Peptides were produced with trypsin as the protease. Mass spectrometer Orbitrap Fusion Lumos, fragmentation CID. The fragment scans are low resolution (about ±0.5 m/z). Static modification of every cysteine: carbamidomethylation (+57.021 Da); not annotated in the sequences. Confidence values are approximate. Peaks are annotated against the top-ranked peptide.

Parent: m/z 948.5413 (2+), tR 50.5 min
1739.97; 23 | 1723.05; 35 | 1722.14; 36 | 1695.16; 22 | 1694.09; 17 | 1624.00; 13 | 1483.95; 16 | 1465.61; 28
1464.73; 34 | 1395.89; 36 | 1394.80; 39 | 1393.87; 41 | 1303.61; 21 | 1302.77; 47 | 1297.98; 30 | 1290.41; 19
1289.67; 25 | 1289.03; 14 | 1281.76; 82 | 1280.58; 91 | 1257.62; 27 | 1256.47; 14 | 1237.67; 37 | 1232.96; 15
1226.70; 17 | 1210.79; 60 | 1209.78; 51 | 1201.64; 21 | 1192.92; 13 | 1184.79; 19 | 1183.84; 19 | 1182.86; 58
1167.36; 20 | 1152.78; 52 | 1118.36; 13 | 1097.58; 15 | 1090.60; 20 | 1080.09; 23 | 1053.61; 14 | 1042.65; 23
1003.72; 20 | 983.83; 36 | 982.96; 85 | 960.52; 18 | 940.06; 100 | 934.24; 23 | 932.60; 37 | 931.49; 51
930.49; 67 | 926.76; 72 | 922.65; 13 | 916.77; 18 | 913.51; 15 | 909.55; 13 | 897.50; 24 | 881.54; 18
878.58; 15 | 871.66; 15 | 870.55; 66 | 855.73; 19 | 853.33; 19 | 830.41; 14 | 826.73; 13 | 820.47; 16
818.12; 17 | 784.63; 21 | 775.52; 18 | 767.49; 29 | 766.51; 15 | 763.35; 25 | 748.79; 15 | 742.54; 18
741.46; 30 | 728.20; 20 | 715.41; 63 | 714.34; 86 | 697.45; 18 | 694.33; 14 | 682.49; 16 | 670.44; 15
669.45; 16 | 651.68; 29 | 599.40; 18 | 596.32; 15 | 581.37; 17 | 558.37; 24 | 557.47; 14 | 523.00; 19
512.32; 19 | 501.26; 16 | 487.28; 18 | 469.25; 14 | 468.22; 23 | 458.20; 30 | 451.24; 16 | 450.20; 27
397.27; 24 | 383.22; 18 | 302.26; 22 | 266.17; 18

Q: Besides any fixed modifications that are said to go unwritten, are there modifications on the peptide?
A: No, none to report.

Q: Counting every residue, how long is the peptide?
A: It has 19 residues.

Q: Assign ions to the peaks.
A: y7 714.34; y8 +R 870.55; y12 1226.70; y13 +A 1297.98; b3 +STL 302.26; b9 784.63; b10 +L 897.50; b12 +ER 1182.86; b18 1722.14; b4-H2O 397.27; b6-H2O 581.37; b9-H2O 766.51; b6 or y6-H2O 599.40; y8 iso1 871.66; b12 iso1 1183.84; b18 iso1 1723.05

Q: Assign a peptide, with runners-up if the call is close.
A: STLLAIAGGLERPTGGQVR 99%

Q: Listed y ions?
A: y7, y8, y12 and y13.

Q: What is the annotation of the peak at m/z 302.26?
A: m/z 302.26: b3, the first 3 residues (STL), charge 1+.

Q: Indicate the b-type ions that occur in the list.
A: b3, b9, b10, b12 and b18.

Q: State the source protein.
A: ABC transporter ATP-binding protein (H641_04042, U1GJV5), residues 39 to 57.